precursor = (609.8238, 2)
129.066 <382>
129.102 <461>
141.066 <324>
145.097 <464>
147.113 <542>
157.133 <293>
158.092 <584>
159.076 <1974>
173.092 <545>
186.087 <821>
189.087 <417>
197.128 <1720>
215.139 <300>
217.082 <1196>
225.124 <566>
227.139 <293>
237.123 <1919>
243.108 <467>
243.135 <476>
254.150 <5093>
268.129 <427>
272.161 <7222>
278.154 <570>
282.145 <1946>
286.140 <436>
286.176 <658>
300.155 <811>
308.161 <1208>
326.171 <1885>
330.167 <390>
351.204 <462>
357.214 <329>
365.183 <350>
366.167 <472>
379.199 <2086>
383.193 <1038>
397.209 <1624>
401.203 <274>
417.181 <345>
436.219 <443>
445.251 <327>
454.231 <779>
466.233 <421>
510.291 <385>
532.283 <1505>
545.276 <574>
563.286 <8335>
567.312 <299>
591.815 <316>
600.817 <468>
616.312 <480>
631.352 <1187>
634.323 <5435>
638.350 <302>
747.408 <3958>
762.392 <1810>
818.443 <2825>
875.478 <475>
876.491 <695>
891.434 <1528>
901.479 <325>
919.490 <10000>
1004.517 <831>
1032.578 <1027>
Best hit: [Carbamidomethyl]-EITALAPSTMK, fair, 65% / E[Carbamidomethyl]ITALAPSTMK, speculative, 20%
The doubt is over which residue is modified.
Precursor neutral mass: 1217.633 Da
Marked peaks (first sequence):
- 129.10: y1-18
- 145.10: TA-28 internal
- 147.11: y1
- 159.08: a1
- 173.09: TA internal
- 189.09: ST internal
- 197.13: IT-18 internal
- 215.14: IT internal
- 268.13: PST-18 internal
- 272.16: a2
- 278.15: y2
- 282.15: y5^2
- 286.14: PST internal
- 286.18: ITA internal
- 300.16: b2
- 357.21: TALA internal
- 379.20: y3
- 383.19: b3-18
- 401.20: b3
- 417.18: PSTM internal
- 454.23: b4-18
- 466.23: y4
- 545.28: y5-18
- 563.29: y5
- 567.31: b5-18
- 600.82: precursor-18^2
- 616.31: y6-18
- 634.32: y6
- 638.35: b6-18
- 747.41: y7
- 818.44: y8
- 901.48: y9-18
- 919.49: y9
- 1032.58: y10

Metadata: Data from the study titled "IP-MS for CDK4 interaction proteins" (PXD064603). Sample origin: Homo sapiens. Sample details: strain: HEK-293T; material: cells; genotype: Flag empty vector; treatment: anti-Flag immunoprecipitation; time: 48 h after transfection; extract: Flag M2-agarose pull-down, SDS-PAGE. The proteins underwent trypsin digestion. Tandem mass spectra were obtained on Orbitrap Fusion Lumos by means of HCD fragmentation.